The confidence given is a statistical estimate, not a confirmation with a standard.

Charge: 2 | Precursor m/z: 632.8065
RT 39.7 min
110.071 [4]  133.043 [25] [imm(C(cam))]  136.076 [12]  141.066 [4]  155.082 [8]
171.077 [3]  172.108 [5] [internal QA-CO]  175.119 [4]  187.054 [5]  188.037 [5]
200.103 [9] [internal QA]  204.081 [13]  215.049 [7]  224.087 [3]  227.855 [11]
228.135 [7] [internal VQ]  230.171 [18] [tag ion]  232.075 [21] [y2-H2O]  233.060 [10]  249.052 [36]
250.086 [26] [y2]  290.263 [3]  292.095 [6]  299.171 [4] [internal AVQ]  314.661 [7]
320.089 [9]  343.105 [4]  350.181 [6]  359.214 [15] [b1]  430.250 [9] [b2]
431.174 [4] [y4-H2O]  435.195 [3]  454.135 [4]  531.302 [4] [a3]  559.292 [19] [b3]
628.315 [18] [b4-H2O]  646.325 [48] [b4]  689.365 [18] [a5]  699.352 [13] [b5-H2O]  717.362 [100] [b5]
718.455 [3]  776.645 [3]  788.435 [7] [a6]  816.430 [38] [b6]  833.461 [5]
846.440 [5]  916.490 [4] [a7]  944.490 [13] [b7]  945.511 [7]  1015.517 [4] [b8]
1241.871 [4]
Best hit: [+229.1629]-EAESAVQAC[+57.0215]A (secure, 99%)
PTMs: a TMT 6/10/11-plex tag on the N-terminus and carbamidomethylation on C9
Elemental formula: C48[13C]4H86N13[15N]O20S
Mass error: +1.3 ppm
Share of listed intensity explained: 69%
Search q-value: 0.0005
From protein: m7GpppX diphosphatase (Dcps, Q9VNH5)
Protein's organism: Drosophila melanogaster
Neutral mass: 1263.598 Da
Residues the ladder does not order: C9-A10

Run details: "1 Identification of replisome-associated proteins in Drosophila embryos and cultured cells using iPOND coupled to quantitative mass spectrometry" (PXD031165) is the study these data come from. The sample under study is from Drosophila melanogaster. EdU pulse (about 10 min) or thymidine chase (30 min), formaldehyde fixation, click biotinylation, streptavidin capture; trypsin digestion, TMT10plex labelling, MudPIT LC-MS/MS on Exploris 480 (embryos) or Q Exactive HF (S2 cells), Proteome Discoverer search results. Sample details: extract: iPOND streptavidin pull-down of EdU-labelled nascent chromatin; multiplexed conditions: EdU pulse and thymidine chase replicates. Peptides were generated by digestion with trypsin. Fragmentation used: HCD.